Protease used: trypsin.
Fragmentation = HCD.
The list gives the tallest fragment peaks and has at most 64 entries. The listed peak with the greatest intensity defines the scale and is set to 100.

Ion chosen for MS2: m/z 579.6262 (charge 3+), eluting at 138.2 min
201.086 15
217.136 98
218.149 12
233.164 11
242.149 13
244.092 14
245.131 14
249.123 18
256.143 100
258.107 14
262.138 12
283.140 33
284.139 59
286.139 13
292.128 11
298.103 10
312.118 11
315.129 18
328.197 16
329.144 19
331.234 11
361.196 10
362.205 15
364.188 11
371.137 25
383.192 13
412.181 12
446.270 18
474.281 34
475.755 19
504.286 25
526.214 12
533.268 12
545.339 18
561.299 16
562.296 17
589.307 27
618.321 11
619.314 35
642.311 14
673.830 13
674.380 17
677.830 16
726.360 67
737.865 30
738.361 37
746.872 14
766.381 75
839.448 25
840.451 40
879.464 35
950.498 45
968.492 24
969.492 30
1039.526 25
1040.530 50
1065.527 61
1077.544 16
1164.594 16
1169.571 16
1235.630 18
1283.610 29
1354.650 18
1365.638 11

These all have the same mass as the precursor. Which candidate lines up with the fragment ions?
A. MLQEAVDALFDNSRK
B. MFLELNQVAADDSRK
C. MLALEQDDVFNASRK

(A)
Matched b and y ion counts: 13 for A, 0 for B and 2 for C.

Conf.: 0.99
Assigned peaks: 217.136 = a2, 766.381 = y6, 1065.527 = y9, 950.498 = y8, 738.361 = y13-NH3(2+), 619.314 = y5, 879.464 = y7, 737.865 = y13-H2O(2+), 504.286 = y4, 329.144 = int. QEA, 475.755 = y8(2+), 1235.630 = y11, 1164.594 = y10, 245.131 = b2, 746.872 = y13(2+), 286.139 = int. AVD, 673.830 = y12-H2O(2+), 533.268 = y9(2+), 618.321 = y11(2+)